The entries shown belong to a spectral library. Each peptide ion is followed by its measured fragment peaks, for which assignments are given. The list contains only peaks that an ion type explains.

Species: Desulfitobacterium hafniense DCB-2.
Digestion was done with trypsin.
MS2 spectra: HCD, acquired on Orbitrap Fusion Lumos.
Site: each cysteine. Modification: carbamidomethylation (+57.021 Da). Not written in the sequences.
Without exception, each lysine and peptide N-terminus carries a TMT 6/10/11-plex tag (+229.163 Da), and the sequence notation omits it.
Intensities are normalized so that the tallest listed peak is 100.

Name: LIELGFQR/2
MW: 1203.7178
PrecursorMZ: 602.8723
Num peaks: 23
101.072 6 imm. Q
120.082 58 imm. F
158.094 12 y1-NH3
175.120 66 y1
230.172 100 whole tag
243.136 11 int IE
276.137 10 int FQ
286.154 26 y2-NH3
315.262 26 a1
343.258 63 b1
428.347 8 a2
456.343 30 b2
507.272 14 y4
557.391 11 a3
585.386 75 b3
620.357 42 y5
670.477 8 a4
698.471 28 b4
749.400 25 y6
755.493 87 b5
862.485 46 y7
874.567 18 a6
902.562 18 b6
Posterior probability: 0.99

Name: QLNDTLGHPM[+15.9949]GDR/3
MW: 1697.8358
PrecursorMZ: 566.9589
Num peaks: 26
110.072 88 imm. H
167.094 17 int GH-CO
175.121 32 y1
195.090 9 int GH
230.172 26 whole tag
264.135 7 y5-CH4SO^2
296.134 7 y5^2
330.237 7 a1
347.171 9 y3
358.232 30 b1
430.209 12 y4-CH4SO
471.318 18 b2
500.238 8 y9^2
527.262 100 y5-CH4SO
585.362 14 b3
591.261 27 y5
664.322 7 y6-CH4SO
700.389 63 b4
721.344 27 y7-CH4SO
773.444 6 a5
783.427 10 b5-H2O
801.438 38 b5
834.429 7 y8-CH4SO
886.527 8 a6
914.523 18 b6
971.544 45 b7
Posterior probability: 0.99

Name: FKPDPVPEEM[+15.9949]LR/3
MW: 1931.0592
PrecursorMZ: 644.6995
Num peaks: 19
158.094 5 y1-NH3
175.120 16 y1
230.172 52 whole tag
288.205 5 y2
349.247 8 a1
356.148 12 int PEE
367.755 12 b2^2
371.243 8 y3-CH4SO
377.242 11 b1
473.796 100 b4^2
500.286 8 y4-CH4SO
522.323 6 b5^2
570.350 4 int KPD
571.857 8 b6^2
726.383 27 y6-CH4SO
922.505 83 y8-CH4SO
946.581 5 b4
986.503 6 y8
1134.585 6 y10-CH4SO
Posterior probability: 0.99